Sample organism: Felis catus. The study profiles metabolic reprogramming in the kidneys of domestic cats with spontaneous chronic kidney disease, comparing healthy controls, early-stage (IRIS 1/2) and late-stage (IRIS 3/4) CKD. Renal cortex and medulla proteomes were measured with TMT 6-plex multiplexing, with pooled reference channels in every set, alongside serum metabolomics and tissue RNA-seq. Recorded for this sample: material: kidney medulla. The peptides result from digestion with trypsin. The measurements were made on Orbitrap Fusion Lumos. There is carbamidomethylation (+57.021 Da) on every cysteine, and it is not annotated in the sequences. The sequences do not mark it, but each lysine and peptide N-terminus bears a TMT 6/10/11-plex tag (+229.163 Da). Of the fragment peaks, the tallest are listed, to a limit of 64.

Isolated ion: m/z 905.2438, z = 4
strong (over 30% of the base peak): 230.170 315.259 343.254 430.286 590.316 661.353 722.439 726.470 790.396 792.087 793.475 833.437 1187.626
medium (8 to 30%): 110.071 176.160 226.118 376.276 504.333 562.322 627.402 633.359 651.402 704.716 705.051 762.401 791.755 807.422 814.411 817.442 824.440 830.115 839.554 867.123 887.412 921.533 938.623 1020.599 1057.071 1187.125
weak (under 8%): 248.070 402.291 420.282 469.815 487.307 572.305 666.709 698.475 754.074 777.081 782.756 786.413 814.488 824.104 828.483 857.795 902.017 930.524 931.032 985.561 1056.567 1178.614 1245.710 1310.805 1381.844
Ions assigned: y1 +K = 376.276 | y2 +Q = 504.333 | y3 +F = 651.402 | y4 +A = 722.439 | y5 +A = 793.475 | y6 +Q = 921.533 | y7 +V = 1020.599 | y9 +PQ = 1245.710 | b1 +L = 343.254 | b4 +LGN = 627.402 | b5 +V = 726.470 | b6 +L = 839.554 | b7 +V = 938.623 | b10 +CVL = 1310.805 | b11 +A = 1381.844 | b13²⁺ +HH = 828.483 | b14²⁺ +F = 902.017 | b15²⁺ +G = 930.524 | b17²⁺ +HD = 1056.567 | b17³⁺ = 704.716 | b19²⁺ +FN = 1187.125 | b19³⁺ = 791.755 | b20³⁺ +P = 824.104 | y2-NH3 = 487.307 | b19-NH3²⁺ = 1178.614 | a1 = 315.259 | a5 = 698.475 | int(PQ) = 226.118 | imm(H) = 110.071 | cleaved tag = 230.170 | b17³⁺ 13C = 705.051 | b19³⁺ 13C = 792.087 | b20³⁺ 13C = 824.440 | b15²⁺ 13C = 931.032 | b17²⁺ 13C = 1057.071 | b19²⁺ 13C = 1187.626
ID: LLGNVLVCVLAHHFGHDFNPQVQAAFQK (confidence 99%)
Modified residues: only the fixed ones; Chemical formula: C161[13C]8H259N43[15N]2O41S; Calculated mass: 3616.9495 Da; Cleavages seen: 20 of 27; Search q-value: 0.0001; Observed mass: 3616.946 Da